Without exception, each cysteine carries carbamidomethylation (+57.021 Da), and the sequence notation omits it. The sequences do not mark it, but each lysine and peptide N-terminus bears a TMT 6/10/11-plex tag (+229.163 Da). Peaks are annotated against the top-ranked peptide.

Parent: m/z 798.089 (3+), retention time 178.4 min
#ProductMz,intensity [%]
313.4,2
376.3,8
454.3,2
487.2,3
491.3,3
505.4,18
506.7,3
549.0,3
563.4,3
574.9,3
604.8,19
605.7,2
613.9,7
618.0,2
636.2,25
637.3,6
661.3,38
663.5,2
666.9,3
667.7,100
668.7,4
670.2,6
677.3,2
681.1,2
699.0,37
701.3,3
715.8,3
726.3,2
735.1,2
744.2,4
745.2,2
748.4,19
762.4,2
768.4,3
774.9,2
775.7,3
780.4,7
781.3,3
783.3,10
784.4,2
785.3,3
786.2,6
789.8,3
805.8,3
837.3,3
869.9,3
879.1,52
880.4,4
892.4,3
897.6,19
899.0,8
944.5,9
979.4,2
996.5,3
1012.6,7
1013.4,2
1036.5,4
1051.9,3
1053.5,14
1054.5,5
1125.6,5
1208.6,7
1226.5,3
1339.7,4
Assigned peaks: 376.3 -> y1; 505.4 -> y2; 636.2 -> y3; 783.3 -> y4; 897.6 -> y5; 996.5 -> y6; 1053.5 -> y7; 1012.6 -> b6; 1125.6 -> b7; 1226.5 -> b8; 613.9 -> b8^2+; 1339.7 -> b9; 699.0 -> b10^2+; 748.4 -> b11^2+; 879.1 -> b13^2+; 944.5 -> b14^2+; 880.4 -> y5-NH3; 979.4 -> y6-NH3; 604.8 -> b8-H2O^2+; 661.3 -> b9-H2O^2+; 637.3 -> y3 iso1; 784.4 -> y4 iso1; 1054.5 -> y7 iso1
Possible identities:
1) FDEDYILTLGVNFMEK 99%
Elemental formula: C105[13C]8H172N20[15N]2O32S; Calculated monoisotopic mass: 2391.2438 Da; Bond coverage: 10 of 15; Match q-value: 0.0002; Taxon: Paratrimastix pyriformis; Observed mass: 2391.245 Da; Residues the ladder does not order: F1-I6

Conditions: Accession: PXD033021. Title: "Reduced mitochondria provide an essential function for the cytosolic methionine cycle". organism=Paratrimastix pyriformis. Experimental condition: material: cells; tmt channels: differential centrifugation subcellular fractions (LOPIT). Digestion was done with trypsin. Fragmentation by CID; spectra measured on Orbitrap Fusion. Fragment tolerance: 0.5 m/z.